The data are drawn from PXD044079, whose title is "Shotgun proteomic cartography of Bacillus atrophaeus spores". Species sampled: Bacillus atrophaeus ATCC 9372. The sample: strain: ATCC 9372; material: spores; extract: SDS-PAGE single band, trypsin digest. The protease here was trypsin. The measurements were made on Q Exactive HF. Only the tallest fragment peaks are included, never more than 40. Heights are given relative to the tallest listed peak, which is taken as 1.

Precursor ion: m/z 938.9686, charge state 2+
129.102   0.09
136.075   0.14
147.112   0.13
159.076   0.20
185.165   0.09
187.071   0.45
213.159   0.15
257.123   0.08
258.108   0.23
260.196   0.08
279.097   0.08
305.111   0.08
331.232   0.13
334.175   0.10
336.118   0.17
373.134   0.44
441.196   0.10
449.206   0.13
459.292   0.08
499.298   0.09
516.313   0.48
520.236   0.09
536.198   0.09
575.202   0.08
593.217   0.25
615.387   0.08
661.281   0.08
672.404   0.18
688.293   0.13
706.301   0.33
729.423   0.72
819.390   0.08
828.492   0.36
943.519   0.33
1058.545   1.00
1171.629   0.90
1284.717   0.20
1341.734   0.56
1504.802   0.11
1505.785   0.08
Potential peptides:
  DAADYGLIDDVGGVGQAIK	99%
Modifications: none
Theoretical neutral mass: 1875.9214 Da
Precursor mass error: +0.7 ppm
Explained intensity: 90%
From protein: TepA (BATR1942_06200, A0ABM5LWH2)
Stretches of unproven order: D1-A2
Peaks accounted for: y1-18 (129.102), imm(Y) (136.075), y1 (147.112), a2 (159.076), b2 (187.071), internal-GQA (257.123), b3 (258.108), y2 (260.196), internal-DY (279.097), y3 (331.232), internal-YGL (334.175), internal-DYG (336.118), b4 (373.134), y4 (459.292), y5 (516.313), b5 (536.198), b6 (593.217), y6 (615.387), y7 (672.404), b7-18 (688.293), b7 (706.301), y8 (729.423), b8 (819.390), y9 (828.492), y10 (943.519), y11 (1058.545), y12 (1171.629), y13 (1284.717), y14 (1341.734), y15 (1504.802)